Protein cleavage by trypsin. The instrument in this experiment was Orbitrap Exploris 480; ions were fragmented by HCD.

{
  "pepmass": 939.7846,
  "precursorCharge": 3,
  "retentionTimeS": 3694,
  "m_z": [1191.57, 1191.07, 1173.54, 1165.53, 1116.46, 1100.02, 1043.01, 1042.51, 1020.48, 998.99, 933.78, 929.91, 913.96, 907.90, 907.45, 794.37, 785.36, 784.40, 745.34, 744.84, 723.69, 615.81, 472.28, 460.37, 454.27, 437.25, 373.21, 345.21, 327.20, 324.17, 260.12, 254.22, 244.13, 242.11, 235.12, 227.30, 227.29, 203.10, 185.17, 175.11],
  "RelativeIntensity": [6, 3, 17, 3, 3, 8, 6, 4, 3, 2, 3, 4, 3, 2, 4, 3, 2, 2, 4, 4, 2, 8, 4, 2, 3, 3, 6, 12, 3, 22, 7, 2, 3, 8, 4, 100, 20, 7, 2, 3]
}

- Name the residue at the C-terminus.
  Alanine [A].

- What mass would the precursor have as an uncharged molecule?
  (m/z − 1.00728) × 3 = 2816.332 Da.

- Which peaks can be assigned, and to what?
  y3 +PHA = 324.17, y4 +L = 437.25, y9 = 1020.48, y11(2+) +PI = 615.81, y14(2+) +HTV = 784.40, y19(2+) = 998.99, y20(2+) +S = 1042.51, y21(2+) +D = 1100.02, y22(2+) +M(ox) = 1173.54, b2 +TT = 203.10, b3 +G = 260.12, b4 +I = 373.21, b5 +V = 472.28, b15(2+) = 744.84, b16(2+) +V = 794.37, b3-18 = 242.11, b5-18 = 454.27, b16-18(2+) = 785.36, a2 = 175.11, a4 = 345.21, precursor-18(3+) = 933.78, int PH = 235.12, b15(2+) iso1 = 745.34, y20(2+) iso1 = 1043.01

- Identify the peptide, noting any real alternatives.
  TTGIVM(ox)DSGDGVTHTVPIYEGYALPHA
Confidence: confident
Competing matches: nothing close